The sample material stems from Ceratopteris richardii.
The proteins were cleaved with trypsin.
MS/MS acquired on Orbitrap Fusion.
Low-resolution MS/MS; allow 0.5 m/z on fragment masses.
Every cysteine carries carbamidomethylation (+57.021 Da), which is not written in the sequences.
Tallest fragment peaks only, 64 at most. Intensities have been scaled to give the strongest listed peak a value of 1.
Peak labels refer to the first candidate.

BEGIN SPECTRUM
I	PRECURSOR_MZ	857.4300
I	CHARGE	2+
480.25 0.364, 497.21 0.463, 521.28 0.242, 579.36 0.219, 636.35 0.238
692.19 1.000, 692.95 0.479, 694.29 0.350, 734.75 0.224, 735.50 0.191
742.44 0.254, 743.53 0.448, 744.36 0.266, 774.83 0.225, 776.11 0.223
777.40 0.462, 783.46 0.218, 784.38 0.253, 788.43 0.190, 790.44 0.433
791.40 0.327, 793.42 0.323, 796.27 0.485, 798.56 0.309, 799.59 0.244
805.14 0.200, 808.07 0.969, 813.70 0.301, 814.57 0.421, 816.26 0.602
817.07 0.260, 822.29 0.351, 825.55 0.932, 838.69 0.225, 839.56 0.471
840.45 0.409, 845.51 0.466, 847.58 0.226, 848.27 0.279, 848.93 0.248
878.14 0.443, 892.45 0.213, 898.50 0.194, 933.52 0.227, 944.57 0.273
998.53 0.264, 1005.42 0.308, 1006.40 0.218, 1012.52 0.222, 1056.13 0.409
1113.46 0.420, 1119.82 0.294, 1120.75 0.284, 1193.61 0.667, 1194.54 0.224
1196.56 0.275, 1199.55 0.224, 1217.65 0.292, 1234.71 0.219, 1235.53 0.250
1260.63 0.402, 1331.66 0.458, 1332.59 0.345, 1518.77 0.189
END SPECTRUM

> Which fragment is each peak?
y4 521.28; y5 636.35; y7 898.50; y8 1012.52; y9 1113.46; y10 1260.63; y11 1331.66; y14^2 808.07; b11 1193.61; a8 788.43; prec-18^2 848.27; b11 isotope 1194.54; y11 isotope 1332.59

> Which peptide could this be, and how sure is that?
VPSVAM(ox)TNYVDQFVK (confidence 99%)

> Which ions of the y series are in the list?
y4, y5, y7, y8, y9, y10, y11 and y14.